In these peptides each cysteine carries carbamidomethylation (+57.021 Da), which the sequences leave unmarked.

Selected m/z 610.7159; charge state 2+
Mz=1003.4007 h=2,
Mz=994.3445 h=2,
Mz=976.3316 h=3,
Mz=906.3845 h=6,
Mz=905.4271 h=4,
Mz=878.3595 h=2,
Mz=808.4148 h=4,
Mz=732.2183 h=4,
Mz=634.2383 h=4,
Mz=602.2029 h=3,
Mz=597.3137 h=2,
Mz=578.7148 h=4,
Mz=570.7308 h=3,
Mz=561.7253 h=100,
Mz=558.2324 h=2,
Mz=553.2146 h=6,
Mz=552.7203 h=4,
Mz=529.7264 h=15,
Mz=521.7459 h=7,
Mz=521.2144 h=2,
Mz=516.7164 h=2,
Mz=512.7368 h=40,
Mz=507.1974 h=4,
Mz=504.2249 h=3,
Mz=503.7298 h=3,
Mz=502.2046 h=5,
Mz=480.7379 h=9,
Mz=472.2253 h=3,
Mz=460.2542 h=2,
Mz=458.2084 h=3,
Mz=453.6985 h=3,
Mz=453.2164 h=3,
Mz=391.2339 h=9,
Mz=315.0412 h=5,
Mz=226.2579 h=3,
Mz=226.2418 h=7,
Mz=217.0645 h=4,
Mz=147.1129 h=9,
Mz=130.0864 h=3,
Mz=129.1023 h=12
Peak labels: y1 +K = 147.1129, y3 +PF = 391.2339, y4 +S(ph) = 558.2324, y7 +PNH = 906.3845, y7^2 = 453.6985, b2 +M(ox)S(ph) = 315.0412, y1-H2O = 129.1023, y1-NH3 = 130.0864, y4-H3PO4 = 460.2542, y5-H3PO4 = 597.3137, y7-H3PO4 = 808.4148, b2-H3PO4 = 217.0645, b6-H3PO4 = 732.2183, b8-H3PO4 = 976.3316, prec-H3PO4^2 = 561.7253, prec-CH4SO^2 = 578.7148, prec-NH3^2 = 602.2029
Proposed peptide: M(ox)S(ph)PNHS(ph)PFK, 0.99
Chemical formula: C46H71N13O20P2S; Share of listed intensity explained: 56%; Bonds covered: 4 of 8; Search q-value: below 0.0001; Order not shown by the fragments: M1-S2, P3-H5, P7-F8

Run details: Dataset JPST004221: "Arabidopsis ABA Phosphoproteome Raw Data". This one is from Arabidopsis thaliana. Experimental condition: strain: Col-0; genotype: wild type; material: shoot; treatment: abscisic acid (ABA); dose: 50 µM; time: 90 min; extract: phosphopeptide enrichment (HAMMOC). Digestion enzyme: trypsin. Acquisition details: instrument Q Exactive, fragmentation HCD.